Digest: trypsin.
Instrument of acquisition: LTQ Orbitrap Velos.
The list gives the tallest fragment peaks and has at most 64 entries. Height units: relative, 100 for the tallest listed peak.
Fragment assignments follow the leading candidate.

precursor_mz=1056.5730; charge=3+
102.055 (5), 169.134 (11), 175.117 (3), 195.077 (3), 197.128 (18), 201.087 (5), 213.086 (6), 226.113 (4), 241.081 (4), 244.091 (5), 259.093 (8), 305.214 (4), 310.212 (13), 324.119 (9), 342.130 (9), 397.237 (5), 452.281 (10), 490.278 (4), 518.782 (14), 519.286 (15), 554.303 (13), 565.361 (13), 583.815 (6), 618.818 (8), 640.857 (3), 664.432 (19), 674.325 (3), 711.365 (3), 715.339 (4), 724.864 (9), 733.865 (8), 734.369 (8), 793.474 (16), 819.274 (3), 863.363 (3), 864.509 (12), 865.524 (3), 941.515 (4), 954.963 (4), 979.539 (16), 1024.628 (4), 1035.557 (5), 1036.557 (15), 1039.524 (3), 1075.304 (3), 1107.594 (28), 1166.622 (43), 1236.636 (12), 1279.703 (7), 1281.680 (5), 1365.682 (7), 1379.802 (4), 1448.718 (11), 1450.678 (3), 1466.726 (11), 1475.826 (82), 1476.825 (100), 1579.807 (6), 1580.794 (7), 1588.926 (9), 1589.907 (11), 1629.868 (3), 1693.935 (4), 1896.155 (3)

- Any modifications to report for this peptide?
  Yes, this peptide has an iTRAQ 8-plex tag on the N-terminus.

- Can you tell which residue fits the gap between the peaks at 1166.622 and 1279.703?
  The gap comes to 113.081. The residue that fits is leucine or isoleucine (L/I), residue mass 113.084.

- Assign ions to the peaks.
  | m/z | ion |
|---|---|
| 175.117 | y1 +R |
| 715.339 | y5 |
| 941.515 | y7 +LL |
| 1166.622 | y9 +PQ |
| 583.815 | y9²⁺ |
| 1279.703 | y10 +L |
| 1475.826 | y12 +PV |
| 1588.926 | y13 +L |
| 452.281 | b1 +(itraq8)-F |
| 565.361 | b2 +L |
| 664.432 | b3 +V |
| 793.474 | b4 +E |
| 864.509 | b5 +A |
| 979.539 | b6 +D |
| 1036.557 | b7 +G |
| 1107.594 | b8 +A |
| 1236.636 | b9 +E |
| 1365.682 | b10 +E |
| 1466.726 | b11 +T |
| 1579.807 | b12 +L |
| 1448.718 | b11-H2O |
| 169.134 | int PV-CO |
| 197.128 | int PV |
| 201.087 | int EA |
| 241.081 | int EE-H2O |
| 244.091 | int ADG |
| 259.093 | int EE |
| 310.212 | int LPV |
| 102.055 | Imm-E |
| 305.214 | tag ion |
| 1476.825 | y12 M+1 |

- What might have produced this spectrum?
  (itraq8)-FLVEADGAEETLLPVLPQLLTEYFR (99%)